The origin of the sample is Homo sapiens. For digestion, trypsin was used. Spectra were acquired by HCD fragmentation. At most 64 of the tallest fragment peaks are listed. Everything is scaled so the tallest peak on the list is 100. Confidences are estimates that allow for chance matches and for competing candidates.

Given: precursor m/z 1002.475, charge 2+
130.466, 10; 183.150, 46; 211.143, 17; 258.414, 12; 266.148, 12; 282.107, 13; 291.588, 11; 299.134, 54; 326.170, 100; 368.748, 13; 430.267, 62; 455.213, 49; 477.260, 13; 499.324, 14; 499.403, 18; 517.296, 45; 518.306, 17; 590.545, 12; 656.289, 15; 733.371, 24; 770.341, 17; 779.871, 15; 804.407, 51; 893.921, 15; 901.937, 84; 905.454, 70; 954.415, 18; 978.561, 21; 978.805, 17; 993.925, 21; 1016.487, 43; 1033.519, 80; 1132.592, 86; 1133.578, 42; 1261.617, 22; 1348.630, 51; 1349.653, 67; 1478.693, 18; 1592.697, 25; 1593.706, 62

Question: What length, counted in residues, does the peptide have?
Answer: Peptide length = 19 residues.

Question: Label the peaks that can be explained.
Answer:
430.267: y4
517.296: y5 +S
733.371: y7 +TD
804.407: y8 +A
905.454: y9 +T
1033.519: y10 +Q
1132.592: y11 +V
1261.617: y12 +E
1592.697: y15 +DES
901.937: y17²⁺ +PI
299.134: b3 +NSP
656.289: b6 +IDE
1016.487: y10-NH3
282.107: b3-NH3
954.415: b9-NH3
183.150: int PI-CO
211.143: int PI
326.170: int PID
455.213: int PIDE

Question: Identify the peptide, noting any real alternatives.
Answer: NSPIDESEVQTATDSPSVK
Confidence: 0.99